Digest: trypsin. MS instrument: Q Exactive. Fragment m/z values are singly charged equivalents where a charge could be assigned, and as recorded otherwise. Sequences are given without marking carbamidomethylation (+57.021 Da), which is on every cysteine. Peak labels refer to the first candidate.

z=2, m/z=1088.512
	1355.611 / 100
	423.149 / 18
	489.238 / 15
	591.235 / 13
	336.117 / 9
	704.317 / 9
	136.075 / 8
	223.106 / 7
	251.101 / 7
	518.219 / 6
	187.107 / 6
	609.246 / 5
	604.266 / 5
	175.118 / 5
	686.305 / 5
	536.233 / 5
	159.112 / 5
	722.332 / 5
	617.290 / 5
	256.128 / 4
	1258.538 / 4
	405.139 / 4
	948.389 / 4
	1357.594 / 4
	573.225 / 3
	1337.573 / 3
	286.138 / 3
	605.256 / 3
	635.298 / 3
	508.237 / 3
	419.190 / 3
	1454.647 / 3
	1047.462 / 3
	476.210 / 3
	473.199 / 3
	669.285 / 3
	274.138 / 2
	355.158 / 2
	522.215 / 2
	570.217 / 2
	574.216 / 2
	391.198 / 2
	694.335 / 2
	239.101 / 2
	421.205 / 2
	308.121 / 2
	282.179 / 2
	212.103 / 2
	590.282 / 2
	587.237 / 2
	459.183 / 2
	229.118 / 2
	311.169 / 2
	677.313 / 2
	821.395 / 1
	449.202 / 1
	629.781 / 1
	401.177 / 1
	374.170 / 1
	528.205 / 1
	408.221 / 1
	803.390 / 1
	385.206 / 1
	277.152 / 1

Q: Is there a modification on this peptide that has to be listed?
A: No reportable modification.

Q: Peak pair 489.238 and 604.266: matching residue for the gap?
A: The difference is 115.028, which corresponds to aspartate (D), residue mass 115.027.

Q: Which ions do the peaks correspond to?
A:
136.075: imm. Y
159.112: a2
175.118: y1
187.107: b2
212.103: int(PN)
223.106: int(SY-CO)
229.118: int(DI)
251.101: int(SY)
256.128: b3-H2O
274.138: b3
286.138: int(GDI)
308.121: int(SYG)
311.169: int(PNV)
336.117: int(YGD)
385.206: int(GDIV)
408.221: int(VPPN)
419.190: b4-H2O
423.149: int(SYGD)
449.202: int(YGDI)
476.210: b5-H2O
489.238: y4
587.237: y5-NH3
591.235: b6-H2O
604.266: y5
609.246: b6
629.781: y11++
694.335: a7
704.317: b7-H2O
722.332: b7
803.390: b8-H2O
821.395: b8
948.389: y8
1047.462: y9
1258.538: y11
1355.611: y12

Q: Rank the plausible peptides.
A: SVSYGDIVPPNVTQDDGQER (firm)

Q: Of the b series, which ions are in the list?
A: b2, b3, b6, b7 and b8.

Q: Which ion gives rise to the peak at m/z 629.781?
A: That's y11++ at m/z 629.781, in other words the last 11 residues (PNVTQDDGQER), charge 2+.